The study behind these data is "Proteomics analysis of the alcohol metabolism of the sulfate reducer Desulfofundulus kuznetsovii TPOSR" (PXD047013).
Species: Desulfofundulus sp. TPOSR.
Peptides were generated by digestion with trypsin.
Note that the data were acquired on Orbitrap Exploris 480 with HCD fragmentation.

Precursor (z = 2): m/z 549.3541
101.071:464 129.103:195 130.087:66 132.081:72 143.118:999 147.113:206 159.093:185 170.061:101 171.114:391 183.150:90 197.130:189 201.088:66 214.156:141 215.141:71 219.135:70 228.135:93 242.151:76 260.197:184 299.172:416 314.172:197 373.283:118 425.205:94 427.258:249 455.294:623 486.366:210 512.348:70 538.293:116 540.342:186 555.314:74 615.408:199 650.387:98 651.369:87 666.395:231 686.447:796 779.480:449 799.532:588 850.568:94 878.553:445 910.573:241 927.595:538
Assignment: AVQIAELLIK
Certainty: firm, 99%
Modifications: none | Precursor mass error: +7.3 ppm | Matched intensity: 72% | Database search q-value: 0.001 | Protein: Aspartate-semialdehyde dehydrogenase (asd, A0A1M6B6U7) | Position in protein: 321-330 | Precursor neutral mass: 1096.694 Da | Order taken from the database: A1-V2
Explained peaks:
- 101.071: imm(Q)
- 129.103: y1-H2O
- 130.087: y1-NH3
- 143.118: a2
- 147.113: y1
- 171.114: b2
- 201.088: internal AE
- 214.156: internal QI-CO
- 228.135: internal VQ
- 242.151: internal QI
- 260.197: y2
- 299.172: b3
- 314.172: internal IAE
- 373.283: y3
- 427.258: internal IAEL
- 455.294: y8-H2O(2+)
- 486.366: y4
- 540.342: p-H2O(2+)
- 615.408: y5
- 686.447: y6
- 799.532: y7
- 927.595: y8